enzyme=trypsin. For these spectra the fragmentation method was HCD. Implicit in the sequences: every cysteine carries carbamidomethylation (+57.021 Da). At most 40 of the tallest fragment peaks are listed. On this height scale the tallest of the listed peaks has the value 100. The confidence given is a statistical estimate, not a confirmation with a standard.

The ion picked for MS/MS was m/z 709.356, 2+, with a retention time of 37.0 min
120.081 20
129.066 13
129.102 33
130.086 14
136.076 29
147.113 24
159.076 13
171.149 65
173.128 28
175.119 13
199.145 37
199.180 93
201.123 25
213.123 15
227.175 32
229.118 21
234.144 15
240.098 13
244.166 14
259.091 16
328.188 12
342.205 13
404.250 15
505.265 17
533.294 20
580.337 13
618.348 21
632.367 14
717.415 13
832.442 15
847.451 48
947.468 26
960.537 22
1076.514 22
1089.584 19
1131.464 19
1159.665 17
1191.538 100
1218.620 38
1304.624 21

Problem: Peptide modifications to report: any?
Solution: None to report.

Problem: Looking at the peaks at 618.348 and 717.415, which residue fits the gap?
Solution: The gap comes to 99.067. The residue that fits is valine (V), residue mass 99.068.

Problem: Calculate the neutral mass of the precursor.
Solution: It is 1416.697 Da, since (m/z − 1.00728) × 2 gives that value.

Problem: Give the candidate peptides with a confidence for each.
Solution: ILDEDDVLQETK
How sure: secure

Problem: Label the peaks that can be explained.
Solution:
129.102	y1-H2O
130.086	y1-NH3
147.113	y1
199.180	a2
201.123	internal LD-CO
227.175	b2
229.118	internal LD
328.188	internal DVL
342.205	b3
505.265	y4
618.348	y5
717.415	y6
832.442	y7
947.468	y8
1076.514	y9
1191.538	y10
1304.624	y11

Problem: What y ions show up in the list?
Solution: y1, y4, y5, y6, y7, y8, y9, y10 and y11.

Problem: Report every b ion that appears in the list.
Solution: b2 and b3.

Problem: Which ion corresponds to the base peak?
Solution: You are looking at y10 at m/z 1191.538, which corresponds to the last 10 residues (DEDDVLQETK), charge 1+.